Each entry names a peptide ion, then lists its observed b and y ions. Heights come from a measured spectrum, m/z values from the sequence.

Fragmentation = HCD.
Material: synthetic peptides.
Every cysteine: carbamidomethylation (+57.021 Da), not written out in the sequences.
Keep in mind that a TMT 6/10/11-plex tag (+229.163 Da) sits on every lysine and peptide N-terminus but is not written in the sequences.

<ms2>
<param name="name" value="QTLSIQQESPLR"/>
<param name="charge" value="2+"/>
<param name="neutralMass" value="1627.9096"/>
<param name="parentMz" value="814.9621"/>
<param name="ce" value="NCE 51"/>
<masses>175.119 288.203 358.229 385.256 459.276 472.288 572.361 601.330 659.393 729.389 772.477 857.448 900.535</masses>
<heights>85 5 100 21 81 26 49 3 71 2 9 1 6</heights>
<assignment>"y1+" "y2+" "b1+" "y3+" "b2+" "y4+" "b3+" "y5+" "b4+" "y6+" "b5+" "y7+" "b6+"</assignment>
</ms2>

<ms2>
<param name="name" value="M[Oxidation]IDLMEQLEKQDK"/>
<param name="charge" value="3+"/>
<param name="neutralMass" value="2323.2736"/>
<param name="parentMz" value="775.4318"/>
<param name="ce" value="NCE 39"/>
<masses>376.276 377.206 488.813 491.303 553.335 605.317 609.877 619.361 673.906 718.401 738.427 803.947 849.441 853.467 860.489 918.003 974.545 978.484 1105.662 1218.746</masses>
<heights>100 13 33 22 12 12 11 25 13 5 9 11 4 2 25 10 11 3 6 3</heights>
<assignment>"y1+" "b1+" "y4++" "y2+" "y5++" "b3+" "y6++" "y3+" "y7++" "b4+" "y8++" "y9++" "b5+" "b10++" "y10++" "y11++" "y12++" "b6+" "y5+" "y6+"</assignment>
</ms2>

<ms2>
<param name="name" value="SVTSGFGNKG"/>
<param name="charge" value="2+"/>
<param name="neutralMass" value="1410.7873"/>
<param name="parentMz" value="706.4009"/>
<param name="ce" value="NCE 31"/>
<masses>317.202 416.271 433.297 517.318 547.340 604.350 661.372 668.885 751.430 808.440 865.462 895.484 979.505 996.531 1095.600</masses>
<heights>94 100 26 53 15 77 21 80 19 52 7 34 11 53 22</heights>
<assignment>"b1+" "b2+" "y2+" "b3+" "y3+" "b4+" "b5+" "b9++" "y5+" "b6+" "b7+" "y7+" "b8+" "y8+" "y9+"</assignment>
</ms2>

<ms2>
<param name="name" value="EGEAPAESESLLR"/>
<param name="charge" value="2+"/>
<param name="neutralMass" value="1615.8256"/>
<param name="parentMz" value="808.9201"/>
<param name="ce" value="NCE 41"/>
<masses>175.119 288.203 359.213 401.287 416.234 488.319 545.277 616.314 704.394 713.367 784.404 833.436 904.473 913.446 1000.478 1001.526 1072.563 1129.521 1201.606 1216.553 1258.627 1442.721</masses>
<heights>100 10 27 6 18 31 72 72 23 8 26 3 5 19 7 23 16 9 2 7 15 6</heights>
<assignment>"y1+" "y2+" "b1+" "y3+" "b2+" "y4+" "b3+" "b4+" "y6+" "b5+" "b6+" "y7+" "y8+" "b7+" "b8+" "y9+" "y10+" "b9+" "y11+" "b10+" "y12+" "b12+"</assignment>
</ms2>

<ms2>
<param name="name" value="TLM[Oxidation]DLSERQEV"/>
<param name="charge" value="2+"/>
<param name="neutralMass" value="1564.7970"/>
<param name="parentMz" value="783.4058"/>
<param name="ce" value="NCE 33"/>
<masses>118.086 331.218 375.187 444.302 531.289 591.337 596.316 660.331 706.364 724.866 747.363 819.448 860.447 906.480 975.474 1035.523 1122.510 1235.594</masses>
<heights>4 42 8 27 34 5 29 8 57 34 12 17 100 6 13 13 8 9</heights>
<assignment>"y1+" "b1+" "y3+" "b2+" "y4+" "b3+" "b8++" "y5+" "b4+" "b10++" "y6+" "b5+" "y7+" "b6+" "y8+" "b7+" "y9+" "y10+"</assignment>
</ms2>

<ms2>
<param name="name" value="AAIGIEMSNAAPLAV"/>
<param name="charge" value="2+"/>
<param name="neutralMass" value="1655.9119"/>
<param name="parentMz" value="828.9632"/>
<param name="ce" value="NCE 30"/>
<masses>189.123 372.244 399.260 470.297 485.328 542.350 655.434 784.477 915.517 1002.549 1116.592 1187.629 1258.666</masses>
<heights>7 6 90 10 12 6 26 44 19 14 19 40 100</heights>
<assignment>"y2+" "b2+" "y4+" "y5+" "b3+" "b4+" "b5+" "b6+" "b7+" "b8+" "b9+" "b10+" "b11+"</assignment>
</ms2>

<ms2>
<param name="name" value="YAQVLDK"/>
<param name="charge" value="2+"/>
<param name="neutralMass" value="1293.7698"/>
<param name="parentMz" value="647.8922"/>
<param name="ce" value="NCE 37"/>
<masses>376.276 393.234 464.271 491.303 592.329 604.387 691.398 703.455 804.482 831.514 902.551 919.509</masses>
<heights>100 36 27 21 42 26 24 16 12 12 19 25</heights>
<assignment>"y1+" "b1+" "b2+" "y2+" "b3+" "y3+" "b4+" "y4+" "b5+" "y5+" "y6+" "b6+"</assignment>
</ms2>

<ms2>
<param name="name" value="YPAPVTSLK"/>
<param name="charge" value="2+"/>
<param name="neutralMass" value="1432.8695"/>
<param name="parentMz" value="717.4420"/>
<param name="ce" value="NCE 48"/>
<masses>376.276 393.234 489.360 490.286 561.323 576.392 658.376 677.440 757.445 776.508 873.561 944.598 1041.651</masses>
<heights>73 100 23 21 21 26 1 31 2 6 15 3 3</heights>
<assignment>"y1+" "b1+" "y2+" "b2+" "b3+" "y3+" "b4+" "y4+" "b5+" "y5+" "y6+" "y7+" "y8+"</assignment>
</ms2>

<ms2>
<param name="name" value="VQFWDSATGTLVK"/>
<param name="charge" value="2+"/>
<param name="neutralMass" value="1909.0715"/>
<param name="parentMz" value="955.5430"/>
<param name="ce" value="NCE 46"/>
<masses>329.239 376.276 457.297 475.344 588.428 604.366 689.476 746.497 790.445 847.545 905.472 918.582 992.504 1005.614 1063.541 1164.589 1221.610</masses>
<heights>98 52 100 20 9 30 3 5 7 3 28 1 9 2 4 1 2</heights>
<assignment>"b1+" "y1+" "b2+" "y2+" "y3+" "b3+" "y4+" "y5+" "b4+" "y6+" "b5+" "y7+" "b6+" "y8+" "b7+" "b8+" "b9+"</assignment>
</ms2>

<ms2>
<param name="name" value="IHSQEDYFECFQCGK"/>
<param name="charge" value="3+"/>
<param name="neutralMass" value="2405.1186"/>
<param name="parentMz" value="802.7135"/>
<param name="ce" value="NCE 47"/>
<masses>240.660 284.176 343.254 348.206 376.276 412.727 433.297 470.240 480.313 551.772 567.345 593.328 695.404 721.386 824.446 868.455 939.473 1028.485 1102.537</masses>
<heights>34 19 100 34 26 32 67 94 78 3 29 39 10 7 6 4 30 1 3</heights>
<assignment>"b2++" "b3++" "b1+" "b4++" "y1+" "b5++" "y2+" "b6++" "b2+" "b7++" "b3+" "y3+" "b4+" "y4+" "b5+" "y5+" "b6+" "y6+" "b7+"</assignment>
</ms2>